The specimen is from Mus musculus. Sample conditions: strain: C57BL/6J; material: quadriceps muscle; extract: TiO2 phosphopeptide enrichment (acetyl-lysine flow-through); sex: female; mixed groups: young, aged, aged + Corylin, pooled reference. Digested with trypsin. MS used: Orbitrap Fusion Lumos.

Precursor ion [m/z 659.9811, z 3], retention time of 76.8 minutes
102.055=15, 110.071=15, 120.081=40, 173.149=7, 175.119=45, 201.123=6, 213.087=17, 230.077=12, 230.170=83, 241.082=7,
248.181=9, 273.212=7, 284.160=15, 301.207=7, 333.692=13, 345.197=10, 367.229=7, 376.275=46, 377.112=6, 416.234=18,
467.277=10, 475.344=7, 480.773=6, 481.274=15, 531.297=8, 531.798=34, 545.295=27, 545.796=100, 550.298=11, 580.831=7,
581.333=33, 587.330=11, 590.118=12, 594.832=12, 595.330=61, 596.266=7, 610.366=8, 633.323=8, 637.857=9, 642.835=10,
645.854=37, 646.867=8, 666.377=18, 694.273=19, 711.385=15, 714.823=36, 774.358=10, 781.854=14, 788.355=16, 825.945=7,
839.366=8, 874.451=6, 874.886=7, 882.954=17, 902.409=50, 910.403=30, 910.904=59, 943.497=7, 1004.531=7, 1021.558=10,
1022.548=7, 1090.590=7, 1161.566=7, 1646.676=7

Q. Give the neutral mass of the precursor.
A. With 1.00728 as the proton mass, (m/z − 1.00728) × 3 = 1976.921 Da.

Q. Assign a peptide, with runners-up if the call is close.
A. [TMT6plex]-ADC[Methylthio]EVC[Methylthio]K[TMT6plex]EFLDR (prob. 0.99)

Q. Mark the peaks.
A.
immonium E: 102.055
immonium F: 120.081
y1: 175.119
whole tag: 230.170
a1: 273.212
b1: 301.207
b2: 416.234
y4: 550.298
y8(2+): 642.835
b4: 694.273
b8(2+): 714.823
y10(2+): 781.854
b9(2+): 788.355
y11(2+): 839.366
b11(2+): 902.409

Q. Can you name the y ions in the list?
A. y1, y4, y8, y10 and y11.

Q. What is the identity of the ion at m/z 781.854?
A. The identity of the m/z 781.854 peak is y10(2+): the last 10 residues (CEVCKEFLDR), charge 2+.

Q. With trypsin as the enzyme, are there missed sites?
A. 1 missed, following K7.

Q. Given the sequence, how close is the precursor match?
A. By calculation the m/z is 659.9817, which means an error of -1.0 ppm.